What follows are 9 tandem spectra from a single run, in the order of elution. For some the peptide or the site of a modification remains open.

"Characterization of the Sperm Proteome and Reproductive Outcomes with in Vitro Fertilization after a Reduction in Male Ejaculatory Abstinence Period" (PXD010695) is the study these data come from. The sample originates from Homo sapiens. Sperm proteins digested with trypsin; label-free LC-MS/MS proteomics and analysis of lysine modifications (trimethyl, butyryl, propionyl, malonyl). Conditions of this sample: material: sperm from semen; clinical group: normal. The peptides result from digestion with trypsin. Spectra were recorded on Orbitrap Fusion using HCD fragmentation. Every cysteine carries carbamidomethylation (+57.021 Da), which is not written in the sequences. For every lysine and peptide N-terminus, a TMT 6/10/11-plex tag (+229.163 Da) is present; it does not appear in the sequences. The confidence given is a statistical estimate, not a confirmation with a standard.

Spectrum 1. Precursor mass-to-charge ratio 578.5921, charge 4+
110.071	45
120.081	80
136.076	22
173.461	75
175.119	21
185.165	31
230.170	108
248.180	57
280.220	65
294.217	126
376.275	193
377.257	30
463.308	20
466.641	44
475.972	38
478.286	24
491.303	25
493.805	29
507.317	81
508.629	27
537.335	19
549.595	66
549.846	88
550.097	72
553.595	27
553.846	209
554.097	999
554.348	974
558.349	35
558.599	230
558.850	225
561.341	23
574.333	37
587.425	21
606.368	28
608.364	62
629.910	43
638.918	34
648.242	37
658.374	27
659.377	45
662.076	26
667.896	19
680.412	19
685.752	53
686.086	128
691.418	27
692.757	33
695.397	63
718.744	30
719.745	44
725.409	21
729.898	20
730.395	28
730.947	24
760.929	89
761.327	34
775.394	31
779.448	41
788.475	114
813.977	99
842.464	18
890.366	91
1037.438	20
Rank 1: KPS[+79.9663]SDKIPSIDK
Certainty: high, 85%
Other possibilities: KPSS[+79.9663]DKIPSIDK - very low, 10%
Positional isomers that this scan does not fully resolve.
Formula: C89[13C]16H180N19[15N]4O31P | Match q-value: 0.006 | Protein match: Fibrous sheath-interacting protein 2 (FSIP2, Q5CZC0)
Fragment matches, assuming the first: cleaved tag 230.17 | b1²⁺ 294.22 | y1 376.28 | b3-H3PO4²⁺ 377.26 | b5-H3PO4²⁺ 478.29 | y2 491.30 | b7³⁺ 508.63 | prec-H3PO4⁴⁺ 554.10 | prec-H3PO4⁴⁺ M+1 554.35 | prec-NH3⁴⁺ 574.33 | b1 587.43 | y7²⁺ 629.91 | y4 691.42 | y9²⁺ 730.95 | y5 788.48 | y11-H3PO4²⁺ 813.98

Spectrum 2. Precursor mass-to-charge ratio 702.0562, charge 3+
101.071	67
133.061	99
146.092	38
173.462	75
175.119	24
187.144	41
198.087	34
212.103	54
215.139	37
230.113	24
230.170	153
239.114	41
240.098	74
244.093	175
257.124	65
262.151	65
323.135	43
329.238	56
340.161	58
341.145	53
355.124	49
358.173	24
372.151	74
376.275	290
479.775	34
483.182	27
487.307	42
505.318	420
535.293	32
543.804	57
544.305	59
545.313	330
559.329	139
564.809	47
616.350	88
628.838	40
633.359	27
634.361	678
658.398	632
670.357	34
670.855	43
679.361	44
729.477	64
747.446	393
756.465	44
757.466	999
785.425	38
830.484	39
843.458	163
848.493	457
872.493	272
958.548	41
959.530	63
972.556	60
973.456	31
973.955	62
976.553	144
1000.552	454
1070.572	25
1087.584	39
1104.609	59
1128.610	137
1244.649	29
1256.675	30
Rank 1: VTDLVN[+0.9840]QQQTLEEK
Certainty: very high, 99%
Other possibilities: -
Formula: C85[13C]8H156N20[15N]2O32 | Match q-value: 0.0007 | Protein match: Outer dense fiber protein 2 (ODF2, Q5BJF6)
Fragment matches: immonium Q 101.07 | internal-TL-CO 187.14 | internal-QT-H2O 212.10 | internal-TL 215.14 | internal-QT 230.11 | cleaved tag 230.17 | internal-N[+0.9840]Q 244.09 | internal-QQ 257.12 | b1 329.24 | internal-QQT-H2O 340.16 | internal-QQT 358.17 | internal-N[+0.9840]QQ 372.15 | y1 376.28 | y6-H2O²⁺ 479.78 | y2-H2O 487.31 | y2 505.32 | y7-H2O²⁺ 543.80 | y7-H2O²⁺ M+1 544.31 | b3 545.31 | y3-H2O 616.35 | y3 634.36 | b4 658.40 | y4 747.45 | b5 757.47 | y5-H2O 830.48 | y5 848.49 | b6 872.49 | y6-H2O 958.55 | y6-NH3 959.53 | a7 972.56 | y6 976.55 | b7 1000.55 | y7-NH3 1087.58 | y7 1104.61 | b8 1128.61 | b9 1256.68

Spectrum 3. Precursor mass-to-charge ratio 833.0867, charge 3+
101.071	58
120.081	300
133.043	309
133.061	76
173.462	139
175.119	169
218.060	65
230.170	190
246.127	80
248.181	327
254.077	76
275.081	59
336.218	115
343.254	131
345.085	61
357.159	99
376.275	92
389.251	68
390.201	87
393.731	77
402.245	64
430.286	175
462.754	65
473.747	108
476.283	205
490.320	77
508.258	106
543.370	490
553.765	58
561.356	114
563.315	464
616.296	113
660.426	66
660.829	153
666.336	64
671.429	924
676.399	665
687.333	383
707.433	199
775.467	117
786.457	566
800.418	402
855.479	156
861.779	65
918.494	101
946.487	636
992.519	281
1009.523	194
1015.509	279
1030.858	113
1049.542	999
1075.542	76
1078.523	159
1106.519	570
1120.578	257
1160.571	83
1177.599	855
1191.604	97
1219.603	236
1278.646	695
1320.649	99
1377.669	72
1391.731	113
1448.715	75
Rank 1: LSLQN[+0.9840]CCLTGAGCGVLSSTLR
Certainty: very high, 99%
Other possibilities: -
Formula: C99[13C]4H178N29[15N]O35S3 | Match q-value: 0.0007 | Protein match: Ribonuclease inhibitor (RNH1, P13489)
Fragment matches: immonium Q 101.07 | immonium C(cam) 133.04 | y1 175.12 | internal-GC 218.06 | cleaved tag 230.17 | internal-GCG 275.08 | b1 343.25 | y3 389.25 | b2 430.29 | y4 476.28 | b3 543.37 | y5 563.32 | b4 671.43 | y6 676.40 | y7 775.47 | b5 786.46 | a6 918.49 | b6 946.49 | y9 992.52 | y10 1049.54 | a7 1078.52 | b7 1106.52 | y11 1120.58 | y12-NH3 1160.57 | y12 1177.60 | a8 1191.60 | b8 1219.60 | y13 1278.65 | b9 1320.65 | b10 1377.67 | y14 1391.73 | b11 1448.72

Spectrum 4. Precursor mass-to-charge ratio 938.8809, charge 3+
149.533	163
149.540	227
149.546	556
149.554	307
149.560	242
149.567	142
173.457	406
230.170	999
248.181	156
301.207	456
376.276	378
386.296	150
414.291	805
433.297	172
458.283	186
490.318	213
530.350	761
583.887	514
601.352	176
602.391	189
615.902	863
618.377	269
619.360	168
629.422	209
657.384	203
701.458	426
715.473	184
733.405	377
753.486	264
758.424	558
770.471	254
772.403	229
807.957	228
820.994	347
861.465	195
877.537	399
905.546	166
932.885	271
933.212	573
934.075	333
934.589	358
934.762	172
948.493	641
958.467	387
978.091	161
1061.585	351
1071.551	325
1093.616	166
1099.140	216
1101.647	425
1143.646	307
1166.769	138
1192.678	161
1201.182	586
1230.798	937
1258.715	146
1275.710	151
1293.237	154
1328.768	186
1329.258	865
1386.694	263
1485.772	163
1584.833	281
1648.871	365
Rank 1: ALPGQLKPFETLLSQN[+0.9840]QGGK
Certainty: very high, 98%
Other possibilities: -
Formula: C119[13C]12H215N28[15N]3O36 | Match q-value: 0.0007 | Protein match: Glutathione S-transferase P (GSTP1, P09211)
Fragment matches: cleaved tag 230.17 | b1 301.21 | y1 376.28 | a2 386.30 | b2 414.29 | y2 433.30 | y3 490.32 | b7²⁺ 583.89 | y4-NH3 601.35 | internal-KPF 602.39 | y4 618.38 | internal-LKPF 715.47 | y5 733.41 | internal-PGQLK 753.49 | b10²⁺ 770.47 | b11²⁺ 820.99 | y6 861.47 | b12²⁺ 877.54 | prec-H2O³⁺ 932.89 | prec-NH3³⁺ 933.21 | b13²⁺ 934.08 | y7 948.49 | y8 1061.59 | b16²⁺ 1099.14 | y17-H2O²⁺ 1143.65 | b7 1166.77 | y18-NH3²⁺ 1192.68 | y18²⁺ 1201.18 | y10 1275.71 | y13 1648.87

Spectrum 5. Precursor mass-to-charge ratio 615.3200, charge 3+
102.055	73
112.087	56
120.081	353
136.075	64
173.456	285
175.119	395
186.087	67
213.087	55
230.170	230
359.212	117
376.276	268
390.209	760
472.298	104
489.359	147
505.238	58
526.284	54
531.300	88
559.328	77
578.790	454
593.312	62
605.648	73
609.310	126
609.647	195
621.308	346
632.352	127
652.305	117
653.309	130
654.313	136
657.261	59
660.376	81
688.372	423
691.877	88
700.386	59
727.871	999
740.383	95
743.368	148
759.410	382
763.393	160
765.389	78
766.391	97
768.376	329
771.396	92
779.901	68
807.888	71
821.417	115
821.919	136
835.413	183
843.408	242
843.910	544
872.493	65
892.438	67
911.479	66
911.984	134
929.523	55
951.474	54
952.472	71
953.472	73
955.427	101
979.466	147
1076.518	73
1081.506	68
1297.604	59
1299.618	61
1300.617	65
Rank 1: no reliable match

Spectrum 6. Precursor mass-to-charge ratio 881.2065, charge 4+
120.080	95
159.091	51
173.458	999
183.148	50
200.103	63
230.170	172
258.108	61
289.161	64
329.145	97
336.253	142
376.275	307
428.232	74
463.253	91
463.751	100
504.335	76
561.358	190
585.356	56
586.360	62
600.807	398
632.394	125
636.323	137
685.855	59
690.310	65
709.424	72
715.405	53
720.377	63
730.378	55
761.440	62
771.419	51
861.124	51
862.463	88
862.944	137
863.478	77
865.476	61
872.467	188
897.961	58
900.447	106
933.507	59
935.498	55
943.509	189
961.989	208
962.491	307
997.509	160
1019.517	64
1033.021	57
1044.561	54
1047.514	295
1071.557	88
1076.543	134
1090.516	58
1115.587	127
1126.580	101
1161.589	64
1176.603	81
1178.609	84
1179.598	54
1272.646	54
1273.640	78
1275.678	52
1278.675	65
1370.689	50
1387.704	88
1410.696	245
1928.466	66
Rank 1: unidentified

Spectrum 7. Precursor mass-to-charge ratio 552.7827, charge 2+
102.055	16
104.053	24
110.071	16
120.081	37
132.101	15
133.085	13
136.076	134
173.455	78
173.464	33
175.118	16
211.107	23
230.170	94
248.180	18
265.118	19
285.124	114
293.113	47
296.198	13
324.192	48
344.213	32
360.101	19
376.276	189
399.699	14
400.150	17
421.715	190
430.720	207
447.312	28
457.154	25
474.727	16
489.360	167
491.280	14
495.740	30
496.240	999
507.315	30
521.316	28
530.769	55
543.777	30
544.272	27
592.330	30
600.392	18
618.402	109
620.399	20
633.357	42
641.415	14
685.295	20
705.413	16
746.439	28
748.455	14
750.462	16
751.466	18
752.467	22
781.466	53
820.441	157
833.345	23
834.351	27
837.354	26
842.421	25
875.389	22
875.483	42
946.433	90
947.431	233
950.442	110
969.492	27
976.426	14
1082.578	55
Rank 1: NFTLDMI plus a sodium ion in place of a proton (+21.982 Da), site not determined
Certainty: low, 40%
Other possibilities: -
Fragment matches: immonium M 104.05 | immonium F 120.08 | y1 132.10 | cleaved tag 230.17 | b1 344.21 | y3 400.15 | b2 491.28 | prec-H2O²⁺ 543.78 | prec-NH3²⁺ 544.27 | b3 592.33 | b4 705.41 | b5 842.42

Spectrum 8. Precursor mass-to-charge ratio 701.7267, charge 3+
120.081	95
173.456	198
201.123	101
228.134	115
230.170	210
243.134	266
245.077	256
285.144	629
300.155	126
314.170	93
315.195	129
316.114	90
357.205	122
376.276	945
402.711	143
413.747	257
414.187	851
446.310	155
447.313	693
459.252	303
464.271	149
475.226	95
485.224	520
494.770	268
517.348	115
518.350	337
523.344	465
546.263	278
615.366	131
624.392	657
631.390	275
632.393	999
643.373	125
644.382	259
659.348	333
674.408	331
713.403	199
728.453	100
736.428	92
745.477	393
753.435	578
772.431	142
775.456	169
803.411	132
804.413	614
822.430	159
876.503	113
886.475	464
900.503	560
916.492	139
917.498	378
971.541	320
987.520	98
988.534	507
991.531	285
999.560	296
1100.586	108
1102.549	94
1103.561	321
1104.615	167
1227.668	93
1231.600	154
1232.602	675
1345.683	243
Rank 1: FSPLTTN[+0.9840]LINLLAENGR
Certainty: very high, 99%
Other possibilities: -
Formula: C91[13C]4H156N23[15N]O29 | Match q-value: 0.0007 | Protein match: ATP synthase peripheral stalk subunit OSCP, mitochondrial (ATP5PO, P48047)
Fragment matches: immonium F 120.08 | cleaved tag 230.17 | b2 464.27 | y4 475.23 | y5 546.26 | y6 659.35 | b4 674.41 | y7 772.43 | b5 775.46 | b6 876.50 | y8 886.48 | b7 991.53 | y9 999.56 | b8 1104.62 | y11 1227.67

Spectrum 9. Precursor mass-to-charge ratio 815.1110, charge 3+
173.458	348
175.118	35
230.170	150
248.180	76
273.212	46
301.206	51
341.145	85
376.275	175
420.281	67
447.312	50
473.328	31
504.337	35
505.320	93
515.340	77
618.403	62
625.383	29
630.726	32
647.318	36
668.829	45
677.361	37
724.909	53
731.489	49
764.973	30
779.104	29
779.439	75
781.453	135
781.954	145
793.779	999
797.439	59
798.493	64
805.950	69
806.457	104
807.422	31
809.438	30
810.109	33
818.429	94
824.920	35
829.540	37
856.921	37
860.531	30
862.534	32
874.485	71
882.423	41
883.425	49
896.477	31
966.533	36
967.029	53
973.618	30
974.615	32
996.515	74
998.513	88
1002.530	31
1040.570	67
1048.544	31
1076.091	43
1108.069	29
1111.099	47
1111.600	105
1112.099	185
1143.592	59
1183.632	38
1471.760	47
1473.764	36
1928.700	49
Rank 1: AFM[+15.9949]TADLPNELIELLEK and a sodium ion in place of a proton (+21.982 Da), position not fixed by the fragments
Certainty: high, 90%
Other possibilities: -
Fragment matches: cleaved tag 230.17 | a1 273.21 | b1 301.21 | y1 376.28 | a2 420.28 | y2 505.32 | y3 618.40 | y10²⁺ 724.91 | y4 731.49 | y11²⁺ 781.45 | y11²⁺ M+1 781.95 | prec-CH4SO³⁺ 793.78 | prec-NH3³⁺ 809.44 | b6-CH4SO 818.43 | y5 860.53 | y13²⁺ 874.49 | b6 882.42 | y15-CH4SO²⁺ 966.53 | y15-CH4SO²⁺ M+1 967.03 | y6 973.62 | y6 M+1 974.62 | y15²⁺ 998.51